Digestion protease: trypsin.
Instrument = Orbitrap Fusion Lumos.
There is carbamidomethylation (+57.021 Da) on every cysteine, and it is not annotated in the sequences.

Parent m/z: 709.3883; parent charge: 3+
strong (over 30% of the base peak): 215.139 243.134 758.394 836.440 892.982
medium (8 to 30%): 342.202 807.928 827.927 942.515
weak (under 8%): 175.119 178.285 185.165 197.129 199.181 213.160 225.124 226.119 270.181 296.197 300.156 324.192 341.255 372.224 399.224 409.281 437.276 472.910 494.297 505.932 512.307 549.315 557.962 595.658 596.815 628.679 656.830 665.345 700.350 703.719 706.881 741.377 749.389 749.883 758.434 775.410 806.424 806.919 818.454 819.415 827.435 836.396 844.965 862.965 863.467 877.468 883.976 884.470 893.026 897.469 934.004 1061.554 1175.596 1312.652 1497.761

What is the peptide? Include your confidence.
- ELVLGVVSHNFRPEFINR - confident, 99%

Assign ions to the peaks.
y1: 175.119
internal LV-CO: 185.165
internal LV: 213.160
a2: 215.139
b2-H2O: 225.124
b2: 243.134
internal VLG: 270.181
b3-H2O: 324.192
b3: 342.202
b4-H2O: 437.276
b5-H2O: 494.297
b5: 512.307
y4: 549.315
y15 3+: 595.658
y9 2+: 596.815
y16 3+: 628.679
y10-NH3 2+: 656.830
y10 2+: 665.345
y11-NH3 2+: 700.350
prec-NH3 3+: 703.719
y12-H2O 2+: 749.389
y12-NH3 2+: 749.883
y12 2+: 758.394
y6: 775.410
y13 2+: 807.928
y14-H2O 2+: 827.435
y14-NH3 2+: 827.927
y14 2+: 836.440
b15 2+: 862.965
b15 2+ iso1: 863.467
y15-H2O 2+: 883.976
y15-NH3 2+: 884.470
y15 2+: 892.982
y16-NH3 2+: 934.004
y16 2+: 942.515
y8-NH3: 1061.554
y9-NH3: 1175.596
y10-NH3: 1312.652
y12-H2O: 1497.761